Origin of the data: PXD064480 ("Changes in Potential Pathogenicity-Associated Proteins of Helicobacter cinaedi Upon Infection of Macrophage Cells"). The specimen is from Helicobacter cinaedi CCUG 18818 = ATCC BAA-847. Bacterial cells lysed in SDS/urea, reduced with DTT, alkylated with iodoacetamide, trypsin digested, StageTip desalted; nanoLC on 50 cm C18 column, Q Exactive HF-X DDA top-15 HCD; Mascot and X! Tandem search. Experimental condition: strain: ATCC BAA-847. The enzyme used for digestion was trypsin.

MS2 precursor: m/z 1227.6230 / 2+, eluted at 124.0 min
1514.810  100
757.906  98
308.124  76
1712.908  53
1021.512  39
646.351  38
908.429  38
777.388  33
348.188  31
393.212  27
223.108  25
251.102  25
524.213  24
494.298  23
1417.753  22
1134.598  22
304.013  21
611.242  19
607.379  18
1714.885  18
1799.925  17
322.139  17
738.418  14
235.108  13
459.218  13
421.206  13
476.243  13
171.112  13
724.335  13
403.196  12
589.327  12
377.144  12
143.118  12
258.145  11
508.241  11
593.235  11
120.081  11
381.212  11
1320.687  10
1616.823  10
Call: SYGISFSPTPPSVILMMGLQGSGK
Chance of being right: 0.99
PTMs: none
Precursor mass error: -0.8 ppm
Explained intensity: 87%
Cleavages seen: 17 of 23
Peak identities: imm(F) 120.08; int. GI-CO 143.12; int. GI 171.11; a2+ 223.11; int. SF 235.11; b2+ 251.10; int. GIS 258.15; b3+ 308.12; int. SFS 322.14; y4+ 348.19; int. PPSV 381.21; a4+ 393.21; b4-H2O+ 403.20; b4+ 421.21; y5-NH3+ 459.22; y5+ 476.24; int. PPSVI 494.30; b5+ 508.24; y6+ 589.33; int. PPSVIL 607.38; y7+ 646.35; b7-H2O+ 724.34; y15++ 757.91; y8+ 777.39; y9+ 908.43; y10+ 1021.51; y11+ 1134.60; y13+ 1320.69; y14+ 1417.75; y15+ 1514.81; y17+ 1712.91; y18+ 1799.93